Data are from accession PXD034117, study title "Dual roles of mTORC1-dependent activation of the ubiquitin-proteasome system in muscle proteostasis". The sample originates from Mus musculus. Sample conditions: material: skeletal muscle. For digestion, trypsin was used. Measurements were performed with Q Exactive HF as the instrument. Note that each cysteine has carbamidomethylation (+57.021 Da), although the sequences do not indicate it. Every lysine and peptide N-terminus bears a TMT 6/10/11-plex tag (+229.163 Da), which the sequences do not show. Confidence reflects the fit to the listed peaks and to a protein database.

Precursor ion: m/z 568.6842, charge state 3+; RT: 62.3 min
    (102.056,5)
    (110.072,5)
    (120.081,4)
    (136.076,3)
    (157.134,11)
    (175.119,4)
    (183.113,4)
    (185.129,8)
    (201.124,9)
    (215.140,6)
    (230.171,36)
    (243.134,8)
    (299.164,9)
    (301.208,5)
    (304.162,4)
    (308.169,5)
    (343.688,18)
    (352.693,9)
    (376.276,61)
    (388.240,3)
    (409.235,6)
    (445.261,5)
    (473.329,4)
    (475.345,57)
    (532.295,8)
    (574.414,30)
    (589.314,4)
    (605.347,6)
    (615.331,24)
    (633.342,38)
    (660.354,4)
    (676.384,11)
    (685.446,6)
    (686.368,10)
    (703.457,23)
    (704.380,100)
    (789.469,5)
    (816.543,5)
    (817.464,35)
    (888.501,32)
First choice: ASGSTALAIEVVK
ID confidence: 99%
Alternatives: n/a
Mods: only the fixed ones | Theoretical neutral mass: 1703.0235 Da | Explained intensity: 86% | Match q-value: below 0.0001 | From protein: Small ribosomal subunit protein mS39 (Ptcd3, Q14C51) | Location: 620-632 | Order not fixed by the main ion series: none
Fragment ions:
- b6, 704.38
- y1, 376.28
- y2, 475.35
- b5, 633.34
- cleaved tag, 230.17
- b7, 817.46
- b8, 888.50
- y3, 574.41
- b5-H2O, 615.33
- y4, 703.46
- a6, 676.38
- internal-AL-CO, 157.13
- b6-H2O, 686.37
- b4, 532.30
- internal-IE, 243.13
- internal-AL, 185.13
- a5, 605.35
- y4-H2O, 685.45
- internal-IE-CO, 215.14
- y5, 816.54
- imm E, 102.06
- b3, 445.26
- b1, 301.21
- a7, 789.47
- b2, 388.24